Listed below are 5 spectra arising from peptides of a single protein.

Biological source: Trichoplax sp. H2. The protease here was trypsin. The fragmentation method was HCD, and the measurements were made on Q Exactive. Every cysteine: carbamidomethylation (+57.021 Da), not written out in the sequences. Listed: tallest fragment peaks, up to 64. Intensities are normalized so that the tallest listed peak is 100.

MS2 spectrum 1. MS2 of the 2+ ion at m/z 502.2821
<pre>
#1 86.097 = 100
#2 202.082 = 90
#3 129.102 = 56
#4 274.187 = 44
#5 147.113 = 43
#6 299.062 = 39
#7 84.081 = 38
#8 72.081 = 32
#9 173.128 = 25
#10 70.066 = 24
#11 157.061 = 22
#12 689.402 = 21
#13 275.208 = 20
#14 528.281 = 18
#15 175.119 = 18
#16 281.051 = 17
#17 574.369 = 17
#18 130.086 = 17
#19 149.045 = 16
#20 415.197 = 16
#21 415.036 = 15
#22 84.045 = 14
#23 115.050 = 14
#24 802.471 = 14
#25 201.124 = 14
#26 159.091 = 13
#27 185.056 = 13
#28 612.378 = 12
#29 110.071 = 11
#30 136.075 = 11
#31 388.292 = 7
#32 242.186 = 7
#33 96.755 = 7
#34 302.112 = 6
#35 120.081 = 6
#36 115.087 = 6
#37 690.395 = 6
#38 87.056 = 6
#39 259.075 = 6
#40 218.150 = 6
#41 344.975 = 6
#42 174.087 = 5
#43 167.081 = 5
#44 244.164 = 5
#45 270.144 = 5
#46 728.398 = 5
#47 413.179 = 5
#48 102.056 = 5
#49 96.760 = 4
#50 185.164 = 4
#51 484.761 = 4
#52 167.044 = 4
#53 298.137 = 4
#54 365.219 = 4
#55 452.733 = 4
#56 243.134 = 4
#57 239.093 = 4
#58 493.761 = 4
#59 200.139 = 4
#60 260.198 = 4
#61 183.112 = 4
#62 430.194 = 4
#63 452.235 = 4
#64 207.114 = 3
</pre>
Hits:
#1 SNIDWLKK: high, 99%
Assigned peaks:
* 86.097 = L/I immonium
* 202.082 = b(2)
* 129.102 = y(1)-H2O
* 147.113 = y(1)
* 84.081 = K-NH3 immonium
* 689.402 = y(5)
* 275.208 = y(2)
* 528.281 = int. IDWL
* 574.369 = y(4)
* 130.086 = y(1)-NH3
* 415.197 = int. IDW
* 159.091 = W immonium
* 185.056 = b(2)-NH3
* 388.292 = y(3)
* 87.056 = N immonium
* 174.087 = a(2)
* 298.137 = b(3)-NH3
* 430.194 = b(4)

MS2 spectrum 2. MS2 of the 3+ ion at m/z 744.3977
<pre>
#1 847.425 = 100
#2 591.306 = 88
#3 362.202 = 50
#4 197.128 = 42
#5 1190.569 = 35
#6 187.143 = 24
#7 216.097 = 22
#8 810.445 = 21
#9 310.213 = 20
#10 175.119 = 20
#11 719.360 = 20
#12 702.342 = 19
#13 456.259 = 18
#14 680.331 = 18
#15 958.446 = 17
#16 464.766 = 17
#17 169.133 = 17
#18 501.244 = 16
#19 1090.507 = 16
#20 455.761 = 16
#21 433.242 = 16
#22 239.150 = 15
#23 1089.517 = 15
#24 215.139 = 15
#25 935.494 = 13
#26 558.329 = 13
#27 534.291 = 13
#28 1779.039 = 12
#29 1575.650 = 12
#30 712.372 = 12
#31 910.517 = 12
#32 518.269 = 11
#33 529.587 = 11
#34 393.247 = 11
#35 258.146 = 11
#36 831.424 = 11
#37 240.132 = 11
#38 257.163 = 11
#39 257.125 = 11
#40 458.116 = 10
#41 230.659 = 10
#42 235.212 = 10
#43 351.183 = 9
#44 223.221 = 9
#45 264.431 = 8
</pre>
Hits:
#1 QKNFPVITITNQGAQGTASQK: high, 99%
Assigned peaks:
* 847.425 = y(9)
* 591.306 = y(6)
* 362.202 = y(3)
* 197.128 = int. PV
* 1190.569 = y(12)
* 187.143 = int. IT-CO
* 216.097 = int. TN
* 810.445 = b(7)-NH3
* 310.213 = int. PVI
* 719.360 = y(7)
* 702.342 = y(7)-NH3
* 456.259 = b(8)-NH3²⁺
* 958.446 = y(10)-NH3
* 464.766 = b(8)²⁺
* 169.133 = int. PV-CO
* 501.244 = b(4)-NH3
* 455.761 = b(8)-H2O²⁺
* 433.242 = y(4)
* 239.150 = b(2)-H2O
* 1089.517 = y(11)
* 215.139 = int. IT
* 935.494 = b(18)²⁺
* 534.291 = y(5)
* 910.517 = b(8)-H2O
* 518.269 = b(4)
* 258.146 = y(2)-NH3
* 240.132 = b(2)-NH3
* 257.163 = b(2)
* 257.125 = int. QGA
* 351.183 = y(7)-H2O²⁺

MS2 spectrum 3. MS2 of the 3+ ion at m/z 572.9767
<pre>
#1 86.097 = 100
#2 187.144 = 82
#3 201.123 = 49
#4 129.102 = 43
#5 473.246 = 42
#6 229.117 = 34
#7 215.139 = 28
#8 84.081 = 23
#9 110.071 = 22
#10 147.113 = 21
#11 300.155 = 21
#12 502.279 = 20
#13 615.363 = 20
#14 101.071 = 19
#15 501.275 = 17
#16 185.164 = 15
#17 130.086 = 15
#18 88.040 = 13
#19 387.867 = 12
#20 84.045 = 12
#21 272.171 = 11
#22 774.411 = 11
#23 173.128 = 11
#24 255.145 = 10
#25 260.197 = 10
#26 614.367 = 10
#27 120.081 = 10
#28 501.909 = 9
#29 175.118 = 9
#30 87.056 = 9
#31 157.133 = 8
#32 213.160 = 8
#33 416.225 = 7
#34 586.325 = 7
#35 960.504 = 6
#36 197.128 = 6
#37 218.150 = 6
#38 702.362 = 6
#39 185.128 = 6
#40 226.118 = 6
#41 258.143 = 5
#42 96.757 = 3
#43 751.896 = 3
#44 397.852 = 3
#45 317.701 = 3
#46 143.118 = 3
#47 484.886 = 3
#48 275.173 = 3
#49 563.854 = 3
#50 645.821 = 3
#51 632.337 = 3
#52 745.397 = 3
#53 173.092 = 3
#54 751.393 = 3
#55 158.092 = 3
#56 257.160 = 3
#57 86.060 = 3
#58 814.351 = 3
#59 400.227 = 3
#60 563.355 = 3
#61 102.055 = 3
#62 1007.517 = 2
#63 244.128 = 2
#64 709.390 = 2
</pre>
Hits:
#1 DLAITDKSVSTIGGSPR: high, 99%
Assigned peaks:
* 86.097 = L/I immonium
* 201.123 = a(2)
* 473.246 = y(5)
* 229.117 = b(2)
* 84.081 = K-NH3 immonium
* 300.155 = b(3)
* 88.040 = a(1)
* 272.171 = y(2)
* 774.411 = y(8)
* 255.145 = y(2)-NH3
* 175.118 = y(1)
* 416.225 = y(4)
* 586.325 = y(6)
* 960.504 = y(10)
* 158.092 = y(1)-NH3
* 709.390 = y(14)²⁺

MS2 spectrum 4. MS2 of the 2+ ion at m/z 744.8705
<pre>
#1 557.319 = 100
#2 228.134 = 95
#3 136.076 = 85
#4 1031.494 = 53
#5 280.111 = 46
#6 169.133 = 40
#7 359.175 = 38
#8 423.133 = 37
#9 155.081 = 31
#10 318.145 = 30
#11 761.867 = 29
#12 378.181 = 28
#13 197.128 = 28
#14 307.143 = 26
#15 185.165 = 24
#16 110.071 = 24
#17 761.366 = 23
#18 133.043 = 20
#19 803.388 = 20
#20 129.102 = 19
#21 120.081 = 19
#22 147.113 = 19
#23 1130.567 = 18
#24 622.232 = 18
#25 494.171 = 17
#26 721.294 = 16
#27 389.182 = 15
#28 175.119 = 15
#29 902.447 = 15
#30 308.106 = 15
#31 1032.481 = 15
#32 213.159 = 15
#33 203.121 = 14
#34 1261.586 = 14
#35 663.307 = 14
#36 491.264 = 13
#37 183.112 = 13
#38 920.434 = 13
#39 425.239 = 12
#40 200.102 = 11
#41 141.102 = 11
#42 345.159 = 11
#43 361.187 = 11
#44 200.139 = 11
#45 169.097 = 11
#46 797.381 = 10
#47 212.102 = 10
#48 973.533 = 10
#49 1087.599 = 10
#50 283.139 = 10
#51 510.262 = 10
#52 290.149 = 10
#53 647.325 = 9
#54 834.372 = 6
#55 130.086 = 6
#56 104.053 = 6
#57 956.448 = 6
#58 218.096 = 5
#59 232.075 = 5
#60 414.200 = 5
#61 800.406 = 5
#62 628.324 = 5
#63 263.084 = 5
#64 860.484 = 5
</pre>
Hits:
#1 INMVEVMDPWVR: high, 99%
Assigned peaks:
* 557.319 = y(4)
* 228.134 = b(2)
* 1031.494 = y(8)
* 359.175 = b(3)
* 803.388 = y(6)
* 1130.567 = y(9)
* 175.119 = y(1)
* 902.447 = y(7)
* 345.159 = int. NMV
* 200.139 = a(2)
* 104.053 = M immonium

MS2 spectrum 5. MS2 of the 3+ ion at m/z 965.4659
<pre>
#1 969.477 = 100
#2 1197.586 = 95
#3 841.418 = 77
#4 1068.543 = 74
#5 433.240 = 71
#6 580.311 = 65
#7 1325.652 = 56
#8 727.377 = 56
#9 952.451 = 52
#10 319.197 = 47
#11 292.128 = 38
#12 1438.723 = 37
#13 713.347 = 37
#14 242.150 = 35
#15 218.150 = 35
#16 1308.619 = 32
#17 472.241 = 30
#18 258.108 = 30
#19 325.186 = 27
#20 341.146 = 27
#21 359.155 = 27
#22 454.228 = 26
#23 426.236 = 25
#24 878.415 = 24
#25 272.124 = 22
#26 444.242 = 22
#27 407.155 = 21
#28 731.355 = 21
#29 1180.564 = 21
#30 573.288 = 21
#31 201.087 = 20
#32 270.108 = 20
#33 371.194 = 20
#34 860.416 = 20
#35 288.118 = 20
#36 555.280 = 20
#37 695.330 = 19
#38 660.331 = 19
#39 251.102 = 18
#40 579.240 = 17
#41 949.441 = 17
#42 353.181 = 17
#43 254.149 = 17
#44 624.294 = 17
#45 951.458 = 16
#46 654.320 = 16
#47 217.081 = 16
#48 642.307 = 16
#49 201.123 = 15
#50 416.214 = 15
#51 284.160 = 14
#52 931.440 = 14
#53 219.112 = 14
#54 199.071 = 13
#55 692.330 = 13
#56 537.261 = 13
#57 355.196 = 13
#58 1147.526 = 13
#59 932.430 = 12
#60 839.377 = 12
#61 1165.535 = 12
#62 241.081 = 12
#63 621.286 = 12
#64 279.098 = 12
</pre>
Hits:
#1 AAESLTSAFATDYQLQEVQNFFNTAK: high, 99%
Assigned peaks:
* 969.477 = y(8)
* 1197.586 = y(10)
* 841.418 = y(7)
* 1068.543 = y(9)
* 433.240 = y(4)
* 580.311 = y(5)
* 1325.652 = y(11)
* 727.377 = y(6)
* 952.451 = y(8)-NH3
* 319.197 = y(3)
* 292.128 = int. YQ
* 1438.723 = y(12)
* 713.347 = b(8)-H2O
* 242.150 = int. QL
* 218.150 = y(2)
* 1308.619 = y(11)-NH3
* 472.241 = b(5)
* 258.108 = int. QE
* 341.146 = b(4)-H2O
* 359.155 = b(4)
* 454.228 = b(5)-H2O
* 878.415 = b(9)
* 272.124 = b(3)
* 444.242 = a(5)
* 407.155 = int. DYQ
* 731.355 = b(8)
* 1180.564 = y(10)-NH3
* 573.288 = b(6)
* 201.087 = int. AE
* 270.108 = int. AES-H2O
* 371.194 = int. LQE
* 860.416 = b(9)-H2O
* 288.118 = int. AES
* 555.280 = b(6)-H2O
* 251.102 = int. DY-CO
* 353.181 = int. LQE-H2O
* 951.458 = y(8)-H2O
* 654.320 = y(11)-H2O²⁺
* 217.081 = int. ES
* 642.307 = b(7)-H2O
* 201.123 = y(2)-NH3
* 416.214 = y(4)-NH3
* 931.440 = b(10)-H2O
* 219.112 = int. AF
* 199.071 = int. ES-H2O
* 1147.526 = b(12)-H2O
* 1165.535 = b(12)
* 279.098 = int. DY

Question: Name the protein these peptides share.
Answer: Aminopeptidase (TRIADDRAFT_36517, B3S7T8, Trichoplax adhaerens).

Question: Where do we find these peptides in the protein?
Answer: DLAITDKSVSTIGGSPR (50-66), INMVEVMDPWVR (446-457), QKNFPVITITNQGAQGTASQK (458-478), AAESLTSAFATDYQLQEVQNFFNTAK (809-834), SNIDWLKK (852-859).

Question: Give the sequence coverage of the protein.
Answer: 10%, that is 84 of 874 residues.